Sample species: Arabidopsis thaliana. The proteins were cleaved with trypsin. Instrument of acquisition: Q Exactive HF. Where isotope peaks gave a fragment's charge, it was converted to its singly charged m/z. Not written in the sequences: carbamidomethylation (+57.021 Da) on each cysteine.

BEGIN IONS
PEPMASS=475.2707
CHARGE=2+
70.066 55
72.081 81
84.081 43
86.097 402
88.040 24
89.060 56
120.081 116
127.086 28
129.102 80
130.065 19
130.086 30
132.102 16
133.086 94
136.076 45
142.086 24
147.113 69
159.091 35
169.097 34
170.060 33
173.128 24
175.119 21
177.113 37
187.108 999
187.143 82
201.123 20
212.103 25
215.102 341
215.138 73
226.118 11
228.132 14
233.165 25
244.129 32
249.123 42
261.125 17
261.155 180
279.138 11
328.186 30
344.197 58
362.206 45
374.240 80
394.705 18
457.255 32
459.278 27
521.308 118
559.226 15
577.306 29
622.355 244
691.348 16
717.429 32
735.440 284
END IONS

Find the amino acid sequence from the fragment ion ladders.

The precursor at m/z 475.2707 with charge 2+ has a neutral mass of 948.527 Da.

y series, read from the C-terminus, beginning at water plus a proton (19.018):
y1 147.113: +128.095 = K
y2 261.155: +114.042 = N
y3 374.240: +113.085 = L/I
y4 521.308: +147.068 = F
y5 622.355: +101.047 = T
y6 735.440: +113.085 = L/I
Delta mass, final y ion to intact peptide (MH+): 214.09 = a gap, perhaps D + V

b-ion ladder, read starting at the N-terminus, from a single proton (1.007):
b2 215.102: +214.095 = a gap, perhaps D + V
b3 328.186: +113.084 = L/I

Putting the steps together: [214.095 Da]LTFLNK. This is not a full sequence. Read L as L or I.

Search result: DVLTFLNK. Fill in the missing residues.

DV accounts for the 214.095 gap (calc. 214.095).
The whole peptide comes to 948.528 Da, against 948.527 measured.

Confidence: very strong, 99%
Peaks accounted for: 72.08 = imm. V | 84.08 = imm. K-NH3 | 86.10 = imm. L/I | 88.04 = a1 | 120.08 = imm. F | 129.10 = y1-H2O | 130.09 = y1-NH3 | 147.11 = y1 | 187.11 = a2 | 187.14 = int(LT-CO) | 215.10 = b2 | 215.14 = int(LT) | 228.13 = int(LN) | 244.13 = y2-NH3 | 249.12 = int(TF) | 261.16 = y2 | 328.19 = b3 | 344.20 = int(LTF-H2O) | 362.21 = int(LTF) | 374.24 = y3 | 521.31 = y4 | 622.36 = y5 | 717.43 = y6-H2O | 735.44 = y6